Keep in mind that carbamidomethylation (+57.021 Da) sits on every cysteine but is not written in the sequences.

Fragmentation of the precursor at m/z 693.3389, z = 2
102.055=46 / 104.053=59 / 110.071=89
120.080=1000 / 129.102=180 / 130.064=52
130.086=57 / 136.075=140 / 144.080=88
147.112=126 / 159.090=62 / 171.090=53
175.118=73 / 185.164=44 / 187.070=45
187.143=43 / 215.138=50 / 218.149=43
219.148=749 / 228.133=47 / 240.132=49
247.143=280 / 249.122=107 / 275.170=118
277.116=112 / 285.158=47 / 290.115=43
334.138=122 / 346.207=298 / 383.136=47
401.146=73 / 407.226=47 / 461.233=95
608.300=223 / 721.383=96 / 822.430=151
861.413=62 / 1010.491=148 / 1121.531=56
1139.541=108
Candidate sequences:
  VFEGMTIFDAGAK, probability 99%
Mods: none
Molecular formula: C63H96N14O19S
Intensity explained: 82%
Bond coverage: 10 of 12
Termini: one end was not made by the enzyme
Peak labels:
imm(E): 102.055
imm(M): 104.053
imm(F): 120.080
y1-H2O: 129.102
y1-NH3: 130.086
y1: 147.112
internal EG: 187.070
internal TI-CO: 187.143
internal TI: 215.138
y2: 218.149
a2: 219.148
b2: 247.143
internal FE-CO: 249.122
y3: 275.170
internal FE: 277.116
internal GMT: 290.115
internal FEG: 334.138
y4: 346.207
y5: 461.233
y6: 608.300
y7: 721.383
y8: 822.430
y10: 1010.491
y11-H2O: 1121.531
y11: 1139.541

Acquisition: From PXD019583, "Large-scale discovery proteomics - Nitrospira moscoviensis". Sample source (organism): Nitrospira moscoviensis. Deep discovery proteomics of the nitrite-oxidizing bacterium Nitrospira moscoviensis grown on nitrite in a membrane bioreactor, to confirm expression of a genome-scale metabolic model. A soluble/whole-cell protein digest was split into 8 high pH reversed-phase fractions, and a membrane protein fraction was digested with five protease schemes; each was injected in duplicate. The sample: run type: fraction series; strain: M-1; genome: NZ_CP011801.1; material: cells; medium: NOB mineral salts medium with nitrite; setting: membrane bioreactor, steady state; extract: soluble protein fraction, high pH reversed-phase fractionated; fraction: high pH fraction 6. Protease: trypsin. Acquisition instrument: Q Exactive.